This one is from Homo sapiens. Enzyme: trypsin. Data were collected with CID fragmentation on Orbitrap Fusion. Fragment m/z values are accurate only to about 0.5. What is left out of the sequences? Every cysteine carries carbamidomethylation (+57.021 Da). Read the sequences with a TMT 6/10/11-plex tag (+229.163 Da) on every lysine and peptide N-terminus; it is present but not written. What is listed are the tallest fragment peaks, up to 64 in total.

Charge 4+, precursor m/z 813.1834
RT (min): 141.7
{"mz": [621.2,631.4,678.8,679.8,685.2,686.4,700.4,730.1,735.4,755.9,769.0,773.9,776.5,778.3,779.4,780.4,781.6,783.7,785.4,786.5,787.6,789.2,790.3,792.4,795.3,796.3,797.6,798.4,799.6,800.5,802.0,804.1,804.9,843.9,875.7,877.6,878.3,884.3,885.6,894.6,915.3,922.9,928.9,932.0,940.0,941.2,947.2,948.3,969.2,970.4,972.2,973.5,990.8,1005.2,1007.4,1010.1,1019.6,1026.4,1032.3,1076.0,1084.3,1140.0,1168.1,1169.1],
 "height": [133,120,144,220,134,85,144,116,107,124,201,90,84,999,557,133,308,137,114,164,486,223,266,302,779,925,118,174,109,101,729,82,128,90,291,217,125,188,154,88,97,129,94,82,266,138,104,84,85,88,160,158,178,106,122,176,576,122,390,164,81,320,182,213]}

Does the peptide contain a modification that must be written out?
No modification to report.

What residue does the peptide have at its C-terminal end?
The residue is arginine (R).

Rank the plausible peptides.
LILSLDKDTYEETGLQGHPSQFSGR [0.99]

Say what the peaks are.
778.3 y7+ | 779.4 y7+ 13C | 875.7 b11++ | 915.3 y8+ | 940.0 b12++ | 990.8 b13++ | 1005.2 y18++ | 1140.0 b16++ | 1168.1 b17++

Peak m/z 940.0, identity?
The ion at m/z 940.0 is b12++, corresponding to the first 12 residues (LILSLDKDTYEE), charge 2+.

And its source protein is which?
Ribonuclease P protein subunit p40 (RPP40, O75818), residues 115 to 139.

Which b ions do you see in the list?
b11, b12, b13, b16 and b17.

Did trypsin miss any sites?
missed=1; after K7.